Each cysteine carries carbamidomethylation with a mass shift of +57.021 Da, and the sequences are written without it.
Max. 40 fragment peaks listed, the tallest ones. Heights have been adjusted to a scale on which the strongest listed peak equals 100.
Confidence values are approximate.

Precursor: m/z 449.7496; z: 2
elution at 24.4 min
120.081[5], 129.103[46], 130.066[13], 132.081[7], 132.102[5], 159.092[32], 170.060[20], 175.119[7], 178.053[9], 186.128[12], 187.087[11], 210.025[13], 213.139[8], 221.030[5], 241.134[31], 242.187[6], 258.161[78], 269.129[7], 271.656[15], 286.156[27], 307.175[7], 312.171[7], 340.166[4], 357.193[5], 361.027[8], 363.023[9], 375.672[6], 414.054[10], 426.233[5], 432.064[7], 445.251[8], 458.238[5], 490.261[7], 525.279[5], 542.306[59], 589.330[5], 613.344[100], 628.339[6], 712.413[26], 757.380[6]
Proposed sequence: WVAPRNR (0.75)
Peak assignments:
W immonium 159.092
y1 175.119
a2 258.161
y4^2 271.656
b2 286.156
y5^2 307.175
b3 357.193
y3 445.251
y4-NH3 525.279
y4 542.306
y5 613.344
y6 712.413

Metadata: The specimen is from Homo sapiens. Experimental condition: strain: HUVEC; material: endothelial cell lysate immunoprecipitate; treatment: untreated; time: 0 min; extract: control IP (mouse IgG); method: nanoLC-MS/MS Q Exactive, label-free DDA. For digestion, trypsin was used. Fragmentation method: HCD.